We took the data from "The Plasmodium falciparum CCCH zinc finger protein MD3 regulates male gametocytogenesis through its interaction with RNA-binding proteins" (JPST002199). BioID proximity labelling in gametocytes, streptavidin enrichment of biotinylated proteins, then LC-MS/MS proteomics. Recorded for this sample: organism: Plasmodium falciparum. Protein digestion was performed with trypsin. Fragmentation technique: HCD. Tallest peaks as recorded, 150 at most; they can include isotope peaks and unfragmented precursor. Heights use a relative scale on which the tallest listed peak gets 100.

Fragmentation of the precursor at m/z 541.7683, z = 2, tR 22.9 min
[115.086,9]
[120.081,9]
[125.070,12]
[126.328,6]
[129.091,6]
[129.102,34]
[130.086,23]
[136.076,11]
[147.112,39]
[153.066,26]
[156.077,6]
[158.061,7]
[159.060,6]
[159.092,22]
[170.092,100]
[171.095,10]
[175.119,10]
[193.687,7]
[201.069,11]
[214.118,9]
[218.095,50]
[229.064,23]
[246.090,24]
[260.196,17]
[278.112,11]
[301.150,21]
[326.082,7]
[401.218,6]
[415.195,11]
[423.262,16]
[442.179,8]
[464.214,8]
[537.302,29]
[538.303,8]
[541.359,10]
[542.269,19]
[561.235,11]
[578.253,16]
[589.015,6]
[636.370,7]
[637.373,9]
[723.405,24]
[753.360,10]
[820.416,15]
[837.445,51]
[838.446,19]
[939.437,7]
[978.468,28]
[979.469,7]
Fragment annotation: y1 (147.112), y2 (260.196), y3 (423.262), y4 (537.302), y5 (636.370), y6 (723.405), y7 (837.445), b2 (246.090), y1-H2O (129.102), y1-NH3 (130.086), y7-NH3 (820.416), b2-NH3 (229.064), a2 (218.095), internal-VN (214.118), internal-NY (278.112), internal-NSV (301.150), internal-NSVN (415.195), internal-SVNY (464.214), immonium Y (136.076), y4+i (538.303), y7+i (838.446)
Leading candidate: NMNSVNYIK, secure, 99%
Chemical formula: C46H75N13O15S | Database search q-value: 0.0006 | Order taken from the database: N1-M2